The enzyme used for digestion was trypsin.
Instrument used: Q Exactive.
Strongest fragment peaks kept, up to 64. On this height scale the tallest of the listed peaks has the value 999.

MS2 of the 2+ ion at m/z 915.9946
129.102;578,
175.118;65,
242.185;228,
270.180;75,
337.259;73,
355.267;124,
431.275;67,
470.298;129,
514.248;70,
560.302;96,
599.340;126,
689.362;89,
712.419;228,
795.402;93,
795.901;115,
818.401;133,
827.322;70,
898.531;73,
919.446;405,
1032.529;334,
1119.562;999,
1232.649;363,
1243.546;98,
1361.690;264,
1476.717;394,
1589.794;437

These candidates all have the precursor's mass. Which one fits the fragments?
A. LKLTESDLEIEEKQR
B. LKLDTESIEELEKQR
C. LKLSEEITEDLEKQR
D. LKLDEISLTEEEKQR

Candidate D.

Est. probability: 0.99
Fragment assignments: y1 (175.118); b2 (242.185); b3-H2O (337.259); b3 (355.267); y3 (431.275); b4 (470.298); b5 (599.340); y5 (689.362); b6 (712.419); y13++ (795.402); y13++ isotope (795.901); y6 (818.401); y7 (919.446); y8 (1032.529); y9 (1119.562); y10 (1232.649); y11 (1361.690); y12 (1476.717); y13 (1589.794)